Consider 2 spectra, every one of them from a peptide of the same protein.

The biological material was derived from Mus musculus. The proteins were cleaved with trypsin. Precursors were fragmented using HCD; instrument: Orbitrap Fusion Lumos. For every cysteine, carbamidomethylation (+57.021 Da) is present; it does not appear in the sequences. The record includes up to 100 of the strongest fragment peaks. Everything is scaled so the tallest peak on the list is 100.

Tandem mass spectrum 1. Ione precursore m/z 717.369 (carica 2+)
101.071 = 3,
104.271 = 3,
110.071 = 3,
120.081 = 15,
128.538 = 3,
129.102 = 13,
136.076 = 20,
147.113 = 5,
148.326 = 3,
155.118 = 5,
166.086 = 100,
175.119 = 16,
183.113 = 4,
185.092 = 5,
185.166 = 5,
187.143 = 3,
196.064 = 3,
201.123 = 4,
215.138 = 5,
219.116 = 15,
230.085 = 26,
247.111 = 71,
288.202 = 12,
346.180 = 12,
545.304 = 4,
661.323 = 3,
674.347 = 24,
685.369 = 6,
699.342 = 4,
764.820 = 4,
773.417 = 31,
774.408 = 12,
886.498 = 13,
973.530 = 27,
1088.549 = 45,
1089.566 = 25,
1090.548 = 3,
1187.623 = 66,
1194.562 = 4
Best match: VM[Oxidation]VDSLVEQEIR
P(correct): 99%
What each peak is:
- y1, 175.119
- y2, 288.202
- y4, 545.304
- y5, 674.347
- y6, 773.417
- y7, 886.498
- y8, 973.530
- y9, 1088.549
- y10, 1187.623
- b2, 247.111
- b3, 346.180
- b6, 661.323
- b2-CH4SO, 183.113
- a2, 219.116
- precursor-CH4SO++, 685.369
- int. SL, 201.123
- Imm-Q, 101.071

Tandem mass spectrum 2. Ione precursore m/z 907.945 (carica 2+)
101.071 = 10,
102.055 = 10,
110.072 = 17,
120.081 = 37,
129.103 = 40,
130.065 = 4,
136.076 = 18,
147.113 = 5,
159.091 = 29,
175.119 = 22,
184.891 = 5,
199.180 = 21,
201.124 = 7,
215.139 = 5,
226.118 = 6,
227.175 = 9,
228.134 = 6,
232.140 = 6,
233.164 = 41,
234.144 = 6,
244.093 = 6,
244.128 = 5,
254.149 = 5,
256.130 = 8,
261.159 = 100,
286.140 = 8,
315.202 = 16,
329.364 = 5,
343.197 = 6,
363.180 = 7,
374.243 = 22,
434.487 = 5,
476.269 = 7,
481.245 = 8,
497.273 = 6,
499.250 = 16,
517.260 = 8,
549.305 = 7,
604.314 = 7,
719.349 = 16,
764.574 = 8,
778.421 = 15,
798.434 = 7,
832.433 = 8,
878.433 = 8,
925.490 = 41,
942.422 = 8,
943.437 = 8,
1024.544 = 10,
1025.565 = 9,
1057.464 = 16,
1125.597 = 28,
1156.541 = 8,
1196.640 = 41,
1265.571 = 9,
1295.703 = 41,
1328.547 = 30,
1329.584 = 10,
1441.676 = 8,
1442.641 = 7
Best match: FLILGDVDGLM[Oxidation]DEFSK
P(correct): 99%
What each peak is:
- y1, 147.113
- y2, 234.144
- y8, 942.422
- y9, 1057.464
- y12, 1328.547
- b2, 261.159
- b3, 374.243
- y1-H2O, 129.103
- b10-H2O, 1025.565
- a2, 233.164
- int. LGD, 286.140
- Imm-E, 102.055
- Imm-F, 120.081
Apparently also in the isolation window: SSVSGVVATVFGATGFLGR, 2+, precursor 906.48. Ions: y1 175.119, y2 232.140, b6 517.260, y8 778.421, y9 925.490, y11 1125.597, y12 1196.640, y13 1295.703

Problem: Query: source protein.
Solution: Nuclear pore complex protein Nup107 (Nup107, Q8BH74).

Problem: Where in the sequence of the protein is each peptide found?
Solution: VMVDSLVEQEIR (456-467), FLILGDVDGLMDEFSK (519-534).

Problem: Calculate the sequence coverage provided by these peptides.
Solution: 28 out of 926 residues (3%).